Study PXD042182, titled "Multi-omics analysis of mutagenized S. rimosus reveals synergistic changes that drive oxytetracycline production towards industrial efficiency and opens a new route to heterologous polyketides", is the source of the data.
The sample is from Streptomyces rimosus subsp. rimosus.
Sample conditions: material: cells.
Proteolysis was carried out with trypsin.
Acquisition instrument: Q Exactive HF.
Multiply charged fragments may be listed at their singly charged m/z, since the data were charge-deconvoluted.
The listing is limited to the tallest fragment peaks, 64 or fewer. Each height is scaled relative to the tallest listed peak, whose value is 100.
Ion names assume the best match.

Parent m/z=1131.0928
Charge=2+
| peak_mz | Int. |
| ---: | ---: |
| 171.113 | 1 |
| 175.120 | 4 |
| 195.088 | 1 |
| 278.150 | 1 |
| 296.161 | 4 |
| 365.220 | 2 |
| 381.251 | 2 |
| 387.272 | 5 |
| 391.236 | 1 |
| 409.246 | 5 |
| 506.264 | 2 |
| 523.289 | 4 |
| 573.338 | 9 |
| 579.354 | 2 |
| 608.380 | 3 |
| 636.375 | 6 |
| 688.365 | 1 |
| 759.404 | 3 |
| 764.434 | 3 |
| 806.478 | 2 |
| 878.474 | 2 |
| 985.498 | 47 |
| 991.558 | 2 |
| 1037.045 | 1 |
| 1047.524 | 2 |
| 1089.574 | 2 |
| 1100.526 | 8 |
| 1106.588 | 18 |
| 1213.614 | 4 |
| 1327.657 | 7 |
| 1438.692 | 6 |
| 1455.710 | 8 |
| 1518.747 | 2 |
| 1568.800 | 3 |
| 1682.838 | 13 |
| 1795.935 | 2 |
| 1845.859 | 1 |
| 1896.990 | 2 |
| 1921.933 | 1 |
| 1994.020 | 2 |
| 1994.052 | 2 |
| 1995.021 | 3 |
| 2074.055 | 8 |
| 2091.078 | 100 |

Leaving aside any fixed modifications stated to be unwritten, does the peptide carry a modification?
No modifications to list.

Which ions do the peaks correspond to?
y(1) +R = 175.12, y(3) +IV = 387.27, y(5) +AD = 573.34, y(6) +D = 688.37, y(7) +A = 759.40, y(9) +PE = 985.50, y(10) +D = 1100.53, y(11) +L = 1213.61, y(12) +N = 1327.66, y(13) +Q = 1455.71, y(14) +I = 1568.80, y(15) +N = 1682.84, y(16) +I = 1795.94, y(17) +T = 1896.99, y(18) +P = 1994.02, y(19) +P = 2091.08, b(2) +VA = 171.11, b(4) +PP = 365.22, b(6) +TI = 579.35, b(8) +NI = 806.48, y(13)-NH3 = 1438.69, y(19)-NH3 = 2074.06, y(19)-H2O^2+ = 1037.05, internal-PPT-H2O = 278.15, internal-PPT = 296.16, internal-PPTI = 409.25, internal-PPTIN = 523.29, internal-PPTINI = 636.38, y(18) isotope = 1995.02

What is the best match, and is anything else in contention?
- VAPPTINIQNLDPEADADIVR (secure)

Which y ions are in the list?
y1, y3, y5, y6, y7, y9, y10, y11, y12, y13, y14, y15, y16, y17, y18 and y19.

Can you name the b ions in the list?
b2, b4, b6 and b8.

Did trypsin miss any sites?
No site was missed.